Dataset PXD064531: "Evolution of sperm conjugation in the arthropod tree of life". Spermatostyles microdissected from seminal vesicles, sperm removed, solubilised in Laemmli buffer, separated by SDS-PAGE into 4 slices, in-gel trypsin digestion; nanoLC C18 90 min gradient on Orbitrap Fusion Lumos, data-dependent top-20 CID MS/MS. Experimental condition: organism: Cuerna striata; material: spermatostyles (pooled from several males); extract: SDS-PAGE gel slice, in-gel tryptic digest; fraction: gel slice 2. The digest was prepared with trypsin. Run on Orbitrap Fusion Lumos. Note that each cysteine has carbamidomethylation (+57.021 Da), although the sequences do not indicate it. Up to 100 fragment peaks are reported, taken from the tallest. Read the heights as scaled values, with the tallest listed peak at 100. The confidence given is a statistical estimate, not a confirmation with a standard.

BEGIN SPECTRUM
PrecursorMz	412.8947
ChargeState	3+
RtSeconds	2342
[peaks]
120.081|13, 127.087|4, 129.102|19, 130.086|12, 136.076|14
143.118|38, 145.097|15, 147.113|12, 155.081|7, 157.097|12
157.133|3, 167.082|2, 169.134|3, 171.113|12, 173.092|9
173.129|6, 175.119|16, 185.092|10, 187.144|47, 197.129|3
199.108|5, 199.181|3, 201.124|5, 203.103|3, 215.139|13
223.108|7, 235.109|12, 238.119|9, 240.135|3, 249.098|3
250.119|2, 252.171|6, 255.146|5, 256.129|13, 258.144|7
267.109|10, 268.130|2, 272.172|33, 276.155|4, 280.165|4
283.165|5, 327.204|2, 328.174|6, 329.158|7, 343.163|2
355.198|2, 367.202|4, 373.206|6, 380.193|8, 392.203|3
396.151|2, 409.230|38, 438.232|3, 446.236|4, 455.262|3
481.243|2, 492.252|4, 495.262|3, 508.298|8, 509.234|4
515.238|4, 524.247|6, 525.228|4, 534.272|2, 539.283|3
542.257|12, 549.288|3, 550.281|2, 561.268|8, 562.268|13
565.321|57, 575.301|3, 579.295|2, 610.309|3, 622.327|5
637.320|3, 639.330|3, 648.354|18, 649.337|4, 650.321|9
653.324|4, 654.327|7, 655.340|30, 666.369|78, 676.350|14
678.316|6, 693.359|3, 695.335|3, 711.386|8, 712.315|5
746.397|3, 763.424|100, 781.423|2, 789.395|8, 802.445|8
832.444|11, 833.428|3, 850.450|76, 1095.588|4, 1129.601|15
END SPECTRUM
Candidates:
* ATTISPTGVHPR: very strong
Elemental formula: C53H89N17O17
Precursor mass error: +0.0 ppm
Share of listed intensity explained: 61%
Cleavages seen: 9 of 11
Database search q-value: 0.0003
Termini: one end was not made by the enzyme
Stretches of unproven order: A1-T2, T3-I4
What each peak is: y1+ = 175.119; y2+ = 272.172; y3+ = 409.230; y4+ = 508.298; y5+ = 565.321; y5++ = 283.165; y6+ = 666.369; y7+ = 763.424; y8+ = 850.450; b2+ = 173.092; y2-NH3+ = 255.146; y3-NH3+ = 392.203; y6-H2O+ = 648.354; y6-NH3+ = 649.337; y7-NH3+ = 746.397; y7-H2O++ = 373.206; y8-H2O+ = 832.444; y8-NH3+ = 833.428; b2-H2O+ = 155.081; b3-H2O+ = 256.129; a2+ = 145.097; internal GV-CO = 129.102; internal GV = 157.097; internal SP-H2O = 167.082; internal PT-CO = 171.113; internal IS-CO = 173.129; internal SP = 185.092; internal TI-CO = 187.144; internal TI-H2O = 197.129; internal PT = 199.108; internal IS = 201.124; internal TT = 203.103; internal TI = 215.139; internal TGV-H2O = 240.135; internal TGV = 258.144; internal SPTG = 343.163; internal PTGV = 355.198